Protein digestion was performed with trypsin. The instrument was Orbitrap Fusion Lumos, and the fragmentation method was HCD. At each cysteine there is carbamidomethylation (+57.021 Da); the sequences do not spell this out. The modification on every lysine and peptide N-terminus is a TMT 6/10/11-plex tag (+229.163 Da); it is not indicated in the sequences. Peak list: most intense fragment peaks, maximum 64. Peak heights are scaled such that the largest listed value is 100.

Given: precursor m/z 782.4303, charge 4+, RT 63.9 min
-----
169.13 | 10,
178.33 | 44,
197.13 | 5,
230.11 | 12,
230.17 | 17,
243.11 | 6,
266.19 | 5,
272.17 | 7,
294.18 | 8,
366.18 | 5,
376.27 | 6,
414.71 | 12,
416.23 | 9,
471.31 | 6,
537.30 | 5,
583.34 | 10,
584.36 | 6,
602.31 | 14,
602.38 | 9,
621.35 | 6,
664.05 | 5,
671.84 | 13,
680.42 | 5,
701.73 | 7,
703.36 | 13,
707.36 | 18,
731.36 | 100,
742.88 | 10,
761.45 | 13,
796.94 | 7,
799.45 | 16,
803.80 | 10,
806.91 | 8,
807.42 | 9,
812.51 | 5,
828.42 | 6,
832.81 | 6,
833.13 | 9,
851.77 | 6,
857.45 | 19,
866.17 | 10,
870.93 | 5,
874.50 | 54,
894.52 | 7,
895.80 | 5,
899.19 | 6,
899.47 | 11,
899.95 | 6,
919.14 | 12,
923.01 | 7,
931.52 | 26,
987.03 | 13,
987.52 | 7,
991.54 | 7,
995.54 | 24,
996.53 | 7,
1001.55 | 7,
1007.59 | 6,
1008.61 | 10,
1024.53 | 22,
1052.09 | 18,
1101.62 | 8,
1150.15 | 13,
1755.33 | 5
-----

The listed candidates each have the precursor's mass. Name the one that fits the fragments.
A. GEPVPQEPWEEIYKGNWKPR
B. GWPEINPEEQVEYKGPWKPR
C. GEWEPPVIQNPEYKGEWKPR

Option: C; peptide: GEWEPPVIQNPEYKGEWKPR.

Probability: 99%
Fragment matches:
- int. PV-CO, 169.13
- int. PV, 197.13
- tag ion, 230.17
- int. QN, 243.11
- y2, 272.17
- int. PPV, 294.18
- b2, 416.23
- y10+++, 583.34
- b3, 602.31
- y11+++, 621.35
- y13+++, 701.73
- a4, 703.36
- b4, 731.36
- y8++, 761.45
- y16+++, 799.45
- b5, 828.42
- y10++, 874.50
- y11-NH3++, 923.01
- y11++, 931.52
- y12-NH3++, 987.03
- y12++, 995.54
- a7, 996.53
- b7, 1024.53
- y13++, 1052.09
- y14++, 1101.62
- y15++, 1150.15